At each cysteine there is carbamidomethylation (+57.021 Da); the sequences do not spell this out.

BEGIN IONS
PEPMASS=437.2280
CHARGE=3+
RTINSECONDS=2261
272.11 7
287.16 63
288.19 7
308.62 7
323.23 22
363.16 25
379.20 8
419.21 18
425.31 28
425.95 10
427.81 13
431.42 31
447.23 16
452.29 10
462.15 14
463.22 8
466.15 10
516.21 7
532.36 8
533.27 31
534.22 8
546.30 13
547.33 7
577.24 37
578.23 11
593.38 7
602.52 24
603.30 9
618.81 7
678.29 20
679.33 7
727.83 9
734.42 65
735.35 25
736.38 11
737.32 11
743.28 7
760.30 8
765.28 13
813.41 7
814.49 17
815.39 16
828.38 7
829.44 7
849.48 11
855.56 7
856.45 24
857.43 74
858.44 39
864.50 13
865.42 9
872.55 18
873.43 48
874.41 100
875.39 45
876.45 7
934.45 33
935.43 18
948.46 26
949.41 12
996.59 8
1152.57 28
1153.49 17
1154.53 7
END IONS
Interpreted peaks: y3 +FGR (379.20); z3 +FGR (363.16); z4 +V (462.15); z6 +TD (678.29); z7 +S (765.28); z8 +V (864.50); c2 +RI (287.16); c3 +C (447.23); c4 +V (546.30); c6 +ST (734.42); c7 +D (849.48); c7²⁺ (425.31); c8 +V (948.46); c10 +FG (1152.57); prec-H2O³⁺ (431.42)
Match: RICVSTDVFGR (prob. 0.99)
Formula: C55H92N18O17S | Theoretical neutral mass: 1308.6609 Da | Precursor mass error: +1.0 ppm | Share of listed intensity explained: 30% | Backbone bonds with an ion: 8 of 10 | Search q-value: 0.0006 | From protein: ATP-dependent RNA helicase SUB2 (SUB2, Q07478) | Position in protein: 358-368

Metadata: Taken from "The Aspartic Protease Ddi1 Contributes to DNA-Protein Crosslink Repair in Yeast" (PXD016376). Sample origin: Saccharomyces cerevisiae. The sample: material: chromatin fraction. Digested with trypsin. Mass spectrometer Orbitrap Fusion, fragmentation EThcD. Low-resolution MS/MS; allow 0.5 m/z on fragment masses.